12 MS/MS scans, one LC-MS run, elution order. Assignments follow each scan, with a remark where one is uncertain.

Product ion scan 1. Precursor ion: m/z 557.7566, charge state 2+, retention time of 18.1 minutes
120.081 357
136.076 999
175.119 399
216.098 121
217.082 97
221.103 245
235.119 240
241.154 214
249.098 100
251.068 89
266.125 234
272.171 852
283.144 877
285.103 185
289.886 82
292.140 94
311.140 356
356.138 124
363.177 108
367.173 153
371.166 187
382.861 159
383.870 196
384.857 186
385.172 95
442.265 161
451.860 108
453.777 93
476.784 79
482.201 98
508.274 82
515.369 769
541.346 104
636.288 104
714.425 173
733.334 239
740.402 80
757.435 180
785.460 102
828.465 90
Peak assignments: none made
Sequences that fit: not identified
Neutral mass: 1113.499 Da

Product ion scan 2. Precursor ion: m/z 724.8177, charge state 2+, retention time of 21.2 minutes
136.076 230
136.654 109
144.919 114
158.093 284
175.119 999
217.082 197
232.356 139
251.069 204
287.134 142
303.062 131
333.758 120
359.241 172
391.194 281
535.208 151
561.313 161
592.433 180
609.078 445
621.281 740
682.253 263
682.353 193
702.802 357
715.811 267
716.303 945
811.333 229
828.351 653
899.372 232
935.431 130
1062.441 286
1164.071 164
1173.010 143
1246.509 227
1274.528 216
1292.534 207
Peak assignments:
y1 175.119
y3 391.194
y5 621.281
y7 899.372
y8 1062.441
y10 1292.534
b6 828.351
b10 1274.528
y1-17 158.093
y2-17 287.134
b6-17 811.333
prec-18^2 715.811
prec-17^2 716.303
int(DT) 217.082
immonium Y 136.076
Sequences that fit:
- RTEYYDTESER, 0.95
Theoretical neutral mass: 1447.6216 Da
Source protein: Capsule polysaccharide transporter (GCM10007049_10430, A0A918PSK6)
Neutral mass: 1447.621 Da

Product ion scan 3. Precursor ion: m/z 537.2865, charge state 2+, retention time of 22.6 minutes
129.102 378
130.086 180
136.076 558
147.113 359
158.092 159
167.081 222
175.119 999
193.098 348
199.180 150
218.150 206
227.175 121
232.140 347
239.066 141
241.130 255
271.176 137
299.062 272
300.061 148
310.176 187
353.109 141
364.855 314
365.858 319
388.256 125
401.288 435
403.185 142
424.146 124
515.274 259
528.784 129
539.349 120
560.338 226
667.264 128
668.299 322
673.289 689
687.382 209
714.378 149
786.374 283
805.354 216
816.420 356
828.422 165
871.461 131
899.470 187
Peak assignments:
y1 175.119
y3 401.288
y6 687.382
y7 816.420
b6 673.289
b7 786.374
y1-17 158.092
y2-17 271.176
b2-17 241.130
Sequences that fit:
- TREGNDLLR, 0.85
Theoretical neutral mass: 1072.5625 Da
Neutral mass: 1072.558 Da

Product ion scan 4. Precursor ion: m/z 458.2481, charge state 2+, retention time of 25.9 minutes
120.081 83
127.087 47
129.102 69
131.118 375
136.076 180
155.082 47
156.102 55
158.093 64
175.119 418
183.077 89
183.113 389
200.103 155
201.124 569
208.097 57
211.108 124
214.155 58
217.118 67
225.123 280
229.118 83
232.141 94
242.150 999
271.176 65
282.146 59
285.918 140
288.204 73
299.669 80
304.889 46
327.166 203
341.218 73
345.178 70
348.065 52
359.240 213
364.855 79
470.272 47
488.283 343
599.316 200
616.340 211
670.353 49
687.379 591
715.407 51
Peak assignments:
y1 175.119
y2 288.204
y3 359.240
y4 488.283
y5 616.340
y6 687.379
b2 229.118
y1-17 158.093
y2-17 271.176
y4-18 470.272
y5-17 599.316
y5-18^2 299.669
y6-17 670.353
b2-18 211.108
b3-18 282.146
a2 201.124
int(AQ) 200.103
Sequences that fit:
- EVAQEALR, 0.98
Theoretical neutral mass: 914.4821 Da
Source protein: Large ribosomal subunit protein uL16 (rplP, A0A918UV54)
Neutral mass: 914.482 Da

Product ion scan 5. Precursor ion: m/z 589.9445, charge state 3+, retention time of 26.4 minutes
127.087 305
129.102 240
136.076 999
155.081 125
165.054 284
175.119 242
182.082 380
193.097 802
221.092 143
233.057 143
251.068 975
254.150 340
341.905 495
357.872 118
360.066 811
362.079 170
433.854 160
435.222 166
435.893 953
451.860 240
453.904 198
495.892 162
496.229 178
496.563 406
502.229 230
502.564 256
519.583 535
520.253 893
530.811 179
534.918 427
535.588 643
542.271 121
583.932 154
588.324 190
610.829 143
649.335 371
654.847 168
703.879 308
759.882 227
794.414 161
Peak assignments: none made
Sequences that fit: no confident match
Neutral mass: 1766.812 Da

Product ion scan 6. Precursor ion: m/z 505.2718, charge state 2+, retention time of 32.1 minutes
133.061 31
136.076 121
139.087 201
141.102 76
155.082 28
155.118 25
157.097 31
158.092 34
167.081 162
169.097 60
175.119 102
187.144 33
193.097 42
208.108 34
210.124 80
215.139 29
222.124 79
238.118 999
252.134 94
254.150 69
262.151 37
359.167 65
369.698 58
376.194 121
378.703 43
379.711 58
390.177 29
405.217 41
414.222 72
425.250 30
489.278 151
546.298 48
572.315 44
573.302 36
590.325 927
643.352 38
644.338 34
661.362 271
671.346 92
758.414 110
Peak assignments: none made
Sequences that fit: unassigned
Neutral mass: 1008.529 Da

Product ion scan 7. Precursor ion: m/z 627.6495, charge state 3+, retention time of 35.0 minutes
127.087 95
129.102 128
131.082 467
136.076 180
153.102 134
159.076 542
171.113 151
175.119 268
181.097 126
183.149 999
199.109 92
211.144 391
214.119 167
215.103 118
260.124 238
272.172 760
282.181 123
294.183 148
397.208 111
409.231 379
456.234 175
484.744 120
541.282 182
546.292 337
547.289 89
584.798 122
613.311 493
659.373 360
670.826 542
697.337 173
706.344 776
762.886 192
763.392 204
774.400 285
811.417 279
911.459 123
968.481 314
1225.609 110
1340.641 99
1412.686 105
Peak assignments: none made
Sequences that fit: unknown
Neutral mass: 1879.927 Da

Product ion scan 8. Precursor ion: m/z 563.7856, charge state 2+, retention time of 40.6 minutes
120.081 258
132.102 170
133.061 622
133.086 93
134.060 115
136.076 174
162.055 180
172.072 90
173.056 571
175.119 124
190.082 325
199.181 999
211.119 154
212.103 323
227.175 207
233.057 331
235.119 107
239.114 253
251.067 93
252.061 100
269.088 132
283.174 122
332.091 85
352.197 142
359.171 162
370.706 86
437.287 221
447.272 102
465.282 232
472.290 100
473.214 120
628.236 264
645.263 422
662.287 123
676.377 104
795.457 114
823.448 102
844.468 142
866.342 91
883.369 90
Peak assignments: none made
Sequences that fit: not identified
Neutral mass: 1125.557 Da

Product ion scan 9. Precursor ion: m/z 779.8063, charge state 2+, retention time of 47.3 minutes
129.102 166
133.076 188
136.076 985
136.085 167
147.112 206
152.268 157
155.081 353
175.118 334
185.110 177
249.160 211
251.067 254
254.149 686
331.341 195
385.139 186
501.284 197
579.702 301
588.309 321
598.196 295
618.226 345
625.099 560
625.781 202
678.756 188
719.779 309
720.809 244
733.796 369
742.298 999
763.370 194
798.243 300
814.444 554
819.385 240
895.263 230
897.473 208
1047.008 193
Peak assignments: none made
Sequences that fit: none found
Neutral mass: 1557.598 Da

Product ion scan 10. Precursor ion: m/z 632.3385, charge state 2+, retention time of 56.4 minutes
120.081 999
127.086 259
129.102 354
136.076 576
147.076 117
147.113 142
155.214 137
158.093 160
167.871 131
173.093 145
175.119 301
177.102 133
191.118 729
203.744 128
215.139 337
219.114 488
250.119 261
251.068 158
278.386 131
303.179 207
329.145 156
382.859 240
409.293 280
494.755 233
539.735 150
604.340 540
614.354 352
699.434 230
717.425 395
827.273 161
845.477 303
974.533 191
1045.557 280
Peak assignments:
y1 175.119
y3 303.179
y6 604.340
y7 717.425
y8 845.477
y9 974.533
y10 1045.557
b2 219.114
y1-17 158.093
a2 191.118
int(TI) 215.139
int(AEQ) 329.145
immonium F 120.081
Sequences that fit:
- AFAEQISTIAGR, 0.98
Theoretical neutral mass: 1262.6619 Da
Neutral mass: 1262.662 Da

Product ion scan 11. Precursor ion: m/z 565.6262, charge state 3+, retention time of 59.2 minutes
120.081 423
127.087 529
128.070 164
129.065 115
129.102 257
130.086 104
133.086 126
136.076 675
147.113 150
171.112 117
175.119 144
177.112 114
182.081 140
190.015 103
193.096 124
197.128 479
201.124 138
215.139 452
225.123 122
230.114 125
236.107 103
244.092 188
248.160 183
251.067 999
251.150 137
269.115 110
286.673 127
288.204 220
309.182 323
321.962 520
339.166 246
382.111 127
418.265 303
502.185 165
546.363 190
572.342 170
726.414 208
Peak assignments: none made
Sequences that fit: none found
Neutral mass: 1693.857 Da

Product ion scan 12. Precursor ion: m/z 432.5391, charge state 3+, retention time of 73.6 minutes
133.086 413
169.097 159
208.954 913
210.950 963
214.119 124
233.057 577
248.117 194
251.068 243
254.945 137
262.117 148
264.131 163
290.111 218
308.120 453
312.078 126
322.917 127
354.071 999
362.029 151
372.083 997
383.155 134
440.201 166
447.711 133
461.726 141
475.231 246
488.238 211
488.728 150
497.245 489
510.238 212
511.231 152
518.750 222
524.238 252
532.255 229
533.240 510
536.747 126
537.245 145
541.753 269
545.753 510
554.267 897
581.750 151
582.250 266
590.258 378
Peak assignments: none made
Sequences that fit: not identified
Neutral mass: 1294.595 Da

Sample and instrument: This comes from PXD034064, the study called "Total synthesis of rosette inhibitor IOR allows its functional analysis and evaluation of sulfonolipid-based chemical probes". Protein digestion was performed with trypsin.